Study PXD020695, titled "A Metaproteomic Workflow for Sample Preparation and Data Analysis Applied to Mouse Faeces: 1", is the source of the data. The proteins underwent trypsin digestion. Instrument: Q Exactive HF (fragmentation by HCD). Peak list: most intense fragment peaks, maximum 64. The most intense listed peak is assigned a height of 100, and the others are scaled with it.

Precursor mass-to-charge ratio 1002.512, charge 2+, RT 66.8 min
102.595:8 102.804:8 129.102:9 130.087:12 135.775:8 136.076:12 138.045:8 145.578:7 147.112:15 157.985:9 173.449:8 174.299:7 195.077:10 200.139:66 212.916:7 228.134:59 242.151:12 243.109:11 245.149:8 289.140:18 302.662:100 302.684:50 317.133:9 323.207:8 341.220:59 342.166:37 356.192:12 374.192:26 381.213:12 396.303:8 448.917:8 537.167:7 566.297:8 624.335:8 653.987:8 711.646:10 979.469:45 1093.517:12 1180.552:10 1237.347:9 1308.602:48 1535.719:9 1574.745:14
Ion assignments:
  129.102 y1-H2O
  130.087 y1-NH3
  136.076 Imm-Y
  147.112 y1
  200.139 a2
  228.134 b2
  242.151 IQ internal
  243.109 QN internal
  323.207 b3-H2O
  341.220 b3
  356.192 IQN internal
  381.213 y3
  566.297 b5-NH3
  624.335 y6
  979.469 y9
  1093.517 y10
  1180.552 y11
  1308.602 y13
  1535.719 y15
Top hit: NLIQNLGASNPEEGSVAYK - very high
Theoretical neutral mass: 2002.9960 Da | Explained intensity: 52% | Bond coverage: 10 of 18 | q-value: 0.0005 | Observed mass: 2003.009 Da